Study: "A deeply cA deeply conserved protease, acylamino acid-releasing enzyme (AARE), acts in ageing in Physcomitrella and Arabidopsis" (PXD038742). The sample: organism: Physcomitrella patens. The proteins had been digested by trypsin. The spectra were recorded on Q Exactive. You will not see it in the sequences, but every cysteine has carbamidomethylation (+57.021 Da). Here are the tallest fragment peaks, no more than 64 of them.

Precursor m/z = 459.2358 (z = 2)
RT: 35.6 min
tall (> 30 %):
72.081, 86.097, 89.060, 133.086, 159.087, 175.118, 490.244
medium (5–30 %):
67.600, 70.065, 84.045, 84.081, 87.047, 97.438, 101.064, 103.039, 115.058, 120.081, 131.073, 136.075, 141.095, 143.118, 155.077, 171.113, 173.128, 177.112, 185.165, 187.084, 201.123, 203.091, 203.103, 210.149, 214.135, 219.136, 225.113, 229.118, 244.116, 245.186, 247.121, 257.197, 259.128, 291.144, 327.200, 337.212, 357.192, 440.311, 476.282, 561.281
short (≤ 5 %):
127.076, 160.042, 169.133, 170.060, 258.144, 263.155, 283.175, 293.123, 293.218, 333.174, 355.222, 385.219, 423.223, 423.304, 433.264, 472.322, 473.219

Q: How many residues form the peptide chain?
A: 8 residues in total.

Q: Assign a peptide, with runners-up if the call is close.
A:
  LGWAPSMR | 98%

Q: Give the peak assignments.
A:
Imm-L/I	86.097
y4	490.244
y1	175.118
Imm-P	70.065
y5	561.281
a2	143.118
b3	357.192
b2	171.113
y4-NH3	473.219

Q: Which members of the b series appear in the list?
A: b2 and b3.

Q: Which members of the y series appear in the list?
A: y1, y4 and y5.

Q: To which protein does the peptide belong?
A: NAD-dependent epimerase/dehydratase domain-containing protein (LOC112294838, A9SNN0, Physcomitrium patens), residues 317 to 324; the same sequence is also encoded elsewhere (other genes: 2).